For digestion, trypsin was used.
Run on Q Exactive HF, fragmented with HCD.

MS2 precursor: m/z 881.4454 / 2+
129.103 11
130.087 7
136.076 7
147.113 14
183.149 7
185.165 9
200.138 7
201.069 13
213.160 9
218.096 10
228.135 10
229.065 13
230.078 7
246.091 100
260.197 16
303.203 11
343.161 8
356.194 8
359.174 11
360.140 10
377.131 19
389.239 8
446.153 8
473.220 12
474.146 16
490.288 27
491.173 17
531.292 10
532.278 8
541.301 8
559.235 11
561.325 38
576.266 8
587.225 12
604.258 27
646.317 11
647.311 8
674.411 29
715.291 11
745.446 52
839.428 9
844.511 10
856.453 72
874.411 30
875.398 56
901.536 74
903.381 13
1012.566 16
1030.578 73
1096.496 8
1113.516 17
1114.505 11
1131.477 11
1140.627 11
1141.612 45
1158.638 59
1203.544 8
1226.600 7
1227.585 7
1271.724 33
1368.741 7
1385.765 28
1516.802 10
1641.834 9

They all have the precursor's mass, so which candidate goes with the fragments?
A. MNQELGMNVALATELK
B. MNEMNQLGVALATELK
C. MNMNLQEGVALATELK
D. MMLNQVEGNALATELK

MNMNLQEGVALATELK, choice C. Matched b and y ions by option: 10 for A, 11 for B, 18 for C and 7 for D.

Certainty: very high
Ion assignments: b2+ = 246.091, y9+ = 901.536, y10+ = 1030.578, y11+ = 1158.638, y7+ = 745.446, y11-NH3+ = 1141.612, y5+ = 561.325, y12+ = 1271.724, y6+ = 674.411, y13+ = 1385.765, y4+ = 490.288, b5+ = 604.258, b3+ = 377.131, b4+ = 491.173, y10-H2O+ = 1012.566, b4-NH3+ = 474.146, y2+ = 260.197, y1+ = 147.113, b2-NH3+ = 229.065, NMNL internal = 473.220, MNL internal = 359.174, y11-H2O+ = 1140.627, b6-NH3+ = 715.291, y1-H2O+ = 129.103, a2+ = 218.096, y8+ = 844.511, y14+ = 1516.802, NL internal = 228.135, y3+ = 389.239, NLQ internal = 356.194, a5+ = 576.266, y13-NH3+ = 1368.741, y1-NH3+ = 130.087, NL-CO internal = 200.138